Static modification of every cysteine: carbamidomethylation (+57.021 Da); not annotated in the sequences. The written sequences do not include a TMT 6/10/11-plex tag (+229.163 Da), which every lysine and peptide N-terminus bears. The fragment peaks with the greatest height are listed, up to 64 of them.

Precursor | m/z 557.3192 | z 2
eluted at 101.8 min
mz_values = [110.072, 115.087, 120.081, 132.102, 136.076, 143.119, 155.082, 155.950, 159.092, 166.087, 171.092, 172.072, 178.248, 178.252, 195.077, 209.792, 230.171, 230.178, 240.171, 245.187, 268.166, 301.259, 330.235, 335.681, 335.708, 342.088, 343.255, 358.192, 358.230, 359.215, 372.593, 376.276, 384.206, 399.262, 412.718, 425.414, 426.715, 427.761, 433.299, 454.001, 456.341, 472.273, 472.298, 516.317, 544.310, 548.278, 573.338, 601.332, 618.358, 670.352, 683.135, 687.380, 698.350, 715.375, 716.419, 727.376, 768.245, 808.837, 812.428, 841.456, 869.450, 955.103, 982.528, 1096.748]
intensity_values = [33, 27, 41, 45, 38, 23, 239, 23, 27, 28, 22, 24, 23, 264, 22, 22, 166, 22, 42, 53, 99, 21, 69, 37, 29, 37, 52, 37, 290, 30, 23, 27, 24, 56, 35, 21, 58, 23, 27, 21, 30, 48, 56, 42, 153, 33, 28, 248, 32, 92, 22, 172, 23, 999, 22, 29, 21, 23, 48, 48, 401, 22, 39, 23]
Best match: QWGNPGLI
Confidence in the match: 99%
Modifications: only the fixed ones; Molecular formula: C49[13C]4H81N12[15N]O13; Monoisotopic mass: 1112.6181 Da; Precursor mass error: +5.1 ppm; Explained intensity: 67%; Protein: Putative tRNA (cytidine(34)-2'-O)-methyltransferase (Dhaf_2405, B8FTJ9); Protein positions: 148-155; Organism: Desulfitobacterium hafniense
Annotation: 132.10 y1; 155.08 PG internal; 159.09 W immonium; 172.07 GN internal; 230.17 whole tag; 245.19 y2; 268.17 PGL internal; 330.24 a1; 358.23 b1; 399.26 y4; 516.32 a2; 544.31 b2; 573.34 a3; 601.33 b3; 687.38 a4; 698.35 b4-NH3; 715.38 b4; 812.43 b5; 841.46 a6; 869.45 b6; 982.53 b7

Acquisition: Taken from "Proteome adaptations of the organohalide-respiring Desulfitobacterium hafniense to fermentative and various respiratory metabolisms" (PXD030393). The material is from Desulfitobacterium hafniense DCB-2. Sample details: strain: DCB-2; material: cells; extract: OFF-Gel peptide fraction; fraction: 04. The digest was prepared with trypsin. Instrument used: Orbitrap Fusion Lumos. Fragmentation used: HCD.